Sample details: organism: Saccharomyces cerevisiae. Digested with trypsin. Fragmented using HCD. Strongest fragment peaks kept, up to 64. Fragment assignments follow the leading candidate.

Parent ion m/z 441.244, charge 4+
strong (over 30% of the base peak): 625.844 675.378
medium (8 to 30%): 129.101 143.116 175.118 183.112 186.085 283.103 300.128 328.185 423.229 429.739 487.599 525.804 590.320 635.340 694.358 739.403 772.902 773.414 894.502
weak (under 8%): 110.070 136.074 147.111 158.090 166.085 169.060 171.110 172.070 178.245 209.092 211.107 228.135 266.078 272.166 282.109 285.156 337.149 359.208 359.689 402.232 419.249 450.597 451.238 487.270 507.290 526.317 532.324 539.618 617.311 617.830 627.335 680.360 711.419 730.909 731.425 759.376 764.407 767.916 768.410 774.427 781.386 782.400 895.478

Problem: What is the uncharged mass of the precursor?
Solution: 1760.947 Da. Working: subtract the proton mass 1.00728 from the m/z, then multiply by 4.

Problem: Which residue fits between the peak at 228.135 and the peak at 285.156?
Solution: That is a gap of 57.021, so it matches glycine (G) (residue mass 57.021).

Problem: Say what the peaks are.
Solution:
- imm. H, 110.070
- y1-NH3, 158.090
- internal NG, 172.070
- y1, 175.118
- b2-NH3, 211.107
- b2, 228.135
- b3, 285.156
- internal NGQ, 300.128
- y3, 419.249
- y8++, 525.804
- y4, 532.324
- y9++, 590.320
- y10++, 625.844
- y11++, 675.378
- b7-H2O, 694.358
- y12++, 739.403
- y13++, 767.916
- y7, 894.502

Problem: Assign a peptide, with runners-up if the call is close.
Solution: INGQVAERPQHLIMR
Assignment confidence: 99%
Also possible: -

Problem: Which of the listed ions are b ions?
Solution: b2 and b3.